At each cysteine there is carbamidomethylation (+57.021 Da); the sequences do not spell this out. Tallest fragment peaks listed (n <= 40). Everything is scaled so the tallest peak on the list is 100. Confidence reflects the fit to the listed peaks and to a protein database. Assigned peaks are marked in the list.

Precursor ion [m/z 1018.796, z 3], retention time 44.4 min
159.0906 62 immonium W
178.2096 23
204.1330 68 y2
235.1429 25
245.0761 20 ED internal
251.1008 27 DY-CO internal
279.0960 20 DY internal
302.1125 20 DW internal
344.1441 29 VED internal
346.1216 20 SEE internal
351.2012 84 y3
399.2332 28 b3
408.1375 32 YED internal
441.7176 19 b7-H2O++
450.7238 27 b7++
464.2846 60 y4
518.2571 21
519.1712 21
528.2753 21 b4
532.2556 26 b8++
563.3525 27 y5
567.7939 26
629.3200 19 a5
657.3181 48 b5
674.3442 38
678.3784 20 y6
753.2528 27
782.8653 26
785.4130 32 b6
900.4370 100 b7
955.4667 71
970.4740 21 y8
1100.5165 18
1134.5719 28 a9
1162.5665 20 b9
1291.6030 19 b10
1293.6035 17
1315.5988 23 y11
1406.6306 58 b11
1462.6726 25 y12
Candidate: RLEEEKDYVEDWFSEEYEDVLFGK (0.99)
Mods: none
Elemental formula: C139H196N30O48
Calculated mass: 3053.3818 Da
Bonds covered: 17 of 23
From protein: Histidine kinase-, DNA gyrase B-, and HSP90-like ATPase (Fjoh_3010, A5FFI5)
Measured neutral mass: 3053.366 Da
Residues the ladder does not order: R1-E3, S14-E16, Y17-E18, G23-K24

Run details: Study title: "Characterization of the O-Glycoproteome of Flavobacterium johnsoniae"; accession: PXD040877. The sample was taken from Flavobacterium johnsoniae UW101. Conditions of this sample: strain: UW101; material: soluble fraction; extract: SDS-PAGE gel bands, trypsin digest. The peptides result from digestion with trypsin. The mass spectrometer was Orbitrap Fusion Lumos.